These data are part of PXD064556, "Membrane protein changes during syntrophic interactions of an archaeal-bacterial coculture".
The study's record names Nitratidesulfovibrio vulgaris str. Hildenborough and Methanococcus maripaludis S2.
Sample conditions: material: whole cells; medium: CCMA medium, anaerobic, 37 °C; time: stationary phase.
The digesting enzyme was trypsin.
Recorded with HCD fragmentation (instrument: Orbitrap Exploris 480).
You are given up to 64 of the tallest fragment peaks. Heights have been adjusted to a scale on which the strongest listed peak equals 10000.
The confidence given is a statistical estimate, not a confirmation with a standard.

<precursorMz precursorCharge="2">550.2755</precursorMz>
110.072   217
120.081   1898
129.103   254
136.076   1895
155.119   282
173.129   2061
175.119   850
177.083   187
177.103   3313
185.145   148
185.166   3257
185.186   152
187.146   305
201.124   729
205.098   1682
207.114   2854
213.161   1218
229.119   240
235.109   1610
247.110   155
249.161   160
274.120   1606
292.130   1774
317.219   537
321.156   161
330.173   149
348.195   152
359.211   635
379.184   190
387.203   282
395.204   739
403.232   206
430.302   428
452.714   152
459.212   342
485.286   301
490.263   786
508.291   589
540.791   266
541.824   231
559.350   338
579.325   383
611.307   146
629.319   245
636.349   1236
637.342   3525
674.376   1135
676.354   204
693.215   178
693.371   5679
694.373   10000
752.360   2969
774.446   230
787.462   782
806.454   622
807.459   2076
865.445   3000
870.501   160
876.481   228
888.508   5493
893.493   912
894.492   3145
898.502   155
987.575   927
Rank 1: AYLDFSIDR
Posterior probability: 99%
Elemental formula: C50H74N12O16; Theoretical neutral mass: 1098.5346 Da; Bonds covered: 5 of 8; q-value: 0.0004; Source protein: Transcriptional regulator, TetR family (DVU_1690, Q72BE6); Location: 85-93; Organism: Nitratidesulfovibrio vulgaris
Annotation:
| m/z | ion |
|---|---|
| 120.081 | immonium F |
| 136.076 | immonium Y |
| 175.119 | y1 |
| 207.114 | a2 |
| 235.109 | b2 |
| 348.195 | b3 |
| 403.232 | y3 |
| 490.263 | y4 |
| 752.360 | y6 |
| 865.445 | y7 |
Probably mixed in: GFSIGGALGYR, charge 2, m/z 549.29; its peaks: b2 205.098, b3 292.130, y3 395.204, y4 508.291, y5 579.325, y6 636.349, y7 693.371, y8 806.454, y9 893.493